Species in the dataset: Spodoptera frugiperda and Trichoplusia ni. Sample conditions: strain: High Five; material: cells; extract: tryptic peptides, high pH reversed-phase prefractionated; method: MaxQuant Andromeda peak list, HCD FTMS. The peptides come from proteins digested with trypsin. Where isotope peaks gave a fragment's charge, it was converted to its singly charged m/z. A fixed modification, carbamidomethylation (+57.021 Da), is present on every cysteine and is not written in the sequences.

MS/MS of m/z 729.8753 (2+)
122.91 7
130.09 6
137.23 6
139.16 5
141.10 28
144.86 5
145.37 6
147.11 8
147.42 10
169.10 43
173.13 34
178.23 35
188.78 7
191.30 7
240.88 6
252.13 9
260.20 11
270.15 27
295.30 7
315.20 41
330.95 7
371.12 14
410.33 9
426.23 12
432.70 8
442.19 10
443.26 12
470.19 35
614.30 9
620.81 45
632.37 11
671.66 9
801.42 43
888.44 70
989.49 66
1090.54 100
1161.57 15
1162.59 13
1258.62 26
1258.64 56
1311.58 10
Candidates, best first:
1. SLPATTSGSVDQPAK (high, 99%)
Monoisotopic mass: 1457.7362 Da
Precursor error: -0.1 ppm
Share of listed intensity explained: 66%
Taxon: Trichoplusia ni
Neutral mass: 1457.736 Da
Order not fixed by the main ion series: S1-L2, G8-D11, P13-A14
Matched peaks: y1+ (147.11); y3+ (315.20); y4+ (443.26); y8+ (801.42); y9+ (888.44); y10+ (989.49); y11+ (1090.54); y12+ (1161.57); y13+ (1258.62); y1-NH3+ (130.09); y4-NH3+ (426.23); y13-H2O++ (620.81); a2+ (173.13); int PA-CO (141.10); int PA (169.10); int PAT-H2O (252.13); int PAT (270.15)